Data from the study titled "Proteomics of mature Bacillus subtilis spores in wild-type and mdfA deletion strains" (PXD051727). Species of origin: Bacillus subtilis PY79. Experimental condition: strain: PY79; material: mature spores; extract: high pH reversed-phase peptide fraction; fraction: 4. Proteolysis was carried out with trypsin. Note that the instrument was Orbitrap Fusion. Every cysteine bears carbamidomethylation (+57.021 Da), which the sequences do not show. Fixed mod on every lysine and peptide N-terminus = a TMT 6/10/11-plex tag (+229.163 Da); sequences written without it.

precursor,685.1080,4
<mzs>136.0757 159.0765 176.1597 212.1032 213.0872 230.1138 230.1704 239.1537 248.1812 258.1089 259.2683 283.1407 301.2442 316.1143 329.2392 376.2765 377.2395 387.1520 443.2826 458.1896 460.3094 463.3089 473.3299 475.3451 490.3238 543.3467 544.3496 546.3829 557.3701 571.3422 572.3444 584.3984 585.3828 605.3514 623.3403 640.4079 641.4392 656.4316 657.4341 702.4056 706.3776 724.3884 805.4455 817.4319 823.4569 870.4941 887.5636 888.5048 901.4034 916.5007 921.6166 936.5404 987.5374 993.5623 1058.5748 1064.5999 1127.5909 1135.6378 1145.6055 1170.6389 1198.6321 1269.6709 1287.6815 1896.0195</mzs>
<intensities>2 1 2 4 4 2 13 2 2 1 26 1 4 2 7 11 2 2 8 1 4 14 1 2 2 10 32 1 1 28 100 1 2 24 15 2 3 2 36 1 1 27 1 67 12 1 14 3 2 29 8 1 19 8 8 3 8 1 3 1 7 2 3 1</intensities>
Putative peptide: FLDPDVAASAAAQ(deam)N(deam)AAGLVTCSK
Match confidence: tentative
Also possible: FLDPDVAASAAAQN(deam)AAGLVTCSK at M+1 - speculative; FLDPDVAASAAAQ(deam)NAAGLVTCSK at M+1 - speculative
A deamidated peptide is hard to tell from a heavier isotope of the unmodified one.
Annotation for the leading candidate: 817.4319 -> b5; 916.5007 -> b6; 724.3884 -> y4; 605.3514 -> b3; 987.5374 -> b7; 623.3403 -> y3; 463.3089 -> y2; 230.1704 -> tag ion; 823.4569 -> y5; 376.2765 -> y1; 1127.5909 -> b9-H2O; 1058.5748 -> b8; 993.5623 -> y7; 1198.6321 -> b10-H2O; 212.1032 -> int AAS-H2O; 213.0872 -> int DP; 888.5048 -> a6; 1064.5999 -> y8; 1287.6815 -> b11; 1145.6055 -> b9; 490.3238 -> b2; 316.1143 -> int AQ(deam)N(deam); 1269.6709 -> b11-H2O; 377.2395 -> b1; 230.1138 -> int AAS; 387.1520 -> int AAQ(deam)N(deam); 702.4056 -> b4; 258.1089 -> int N(deam)AA; 936.5404 -> y6; 805.4455 -> y5-H2O; 159.0765 -> int AS; 1135.6378 -> y9; 706.3776 -> y4-H2O